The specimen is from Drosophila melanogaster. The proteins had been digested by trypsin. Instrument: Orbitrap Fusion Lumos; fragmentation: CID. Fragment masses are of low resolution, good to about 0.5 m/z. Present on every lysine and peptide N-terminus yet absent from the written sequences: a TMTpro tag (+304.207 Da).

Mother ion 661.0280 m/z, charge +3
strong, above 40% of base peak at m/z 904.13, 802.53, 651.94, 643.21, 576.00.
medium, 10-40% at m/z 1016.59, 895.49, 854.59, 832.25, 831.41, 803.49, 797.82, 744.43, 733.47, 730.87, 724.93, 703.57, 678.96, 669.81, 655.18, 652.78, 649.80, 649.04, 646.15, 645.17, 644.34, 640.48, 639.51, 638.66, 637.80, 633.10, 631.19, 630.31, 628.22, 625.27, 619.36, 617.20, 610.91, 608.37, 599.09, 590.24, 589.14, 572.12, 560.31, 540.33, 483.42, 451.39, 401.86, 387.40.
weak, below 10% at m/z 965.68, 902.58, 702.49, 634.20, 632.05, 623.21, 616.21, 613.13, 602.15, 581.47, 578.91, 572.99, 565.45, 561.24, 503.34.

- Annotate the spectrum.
  y3 at 387.40; y5 at 630.31; y6 at 744.43; y7 at 831.41; y8 at 902.58; y9 at 1016.59; y10++ at 590.24; b4 at 703.57; b5 at 802.53; b6 at 965.68; b7++ at 540.33; b8++ at 576.00; b9++ at 619.36; b11++ at 733.47; b12++ at 797.82; b13++ at 854.59; b14++ at 904.13; precursor-H2O+++ at 655.18; b5 iso1 at 803.49; y7 iso1 at 832.25

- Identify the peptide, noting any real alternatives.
  IADVVYNASNNELVR (high, 99%)

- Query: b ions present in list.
  b4, b5, b6, b7, b8, b9, b11, b12, b13 and b14.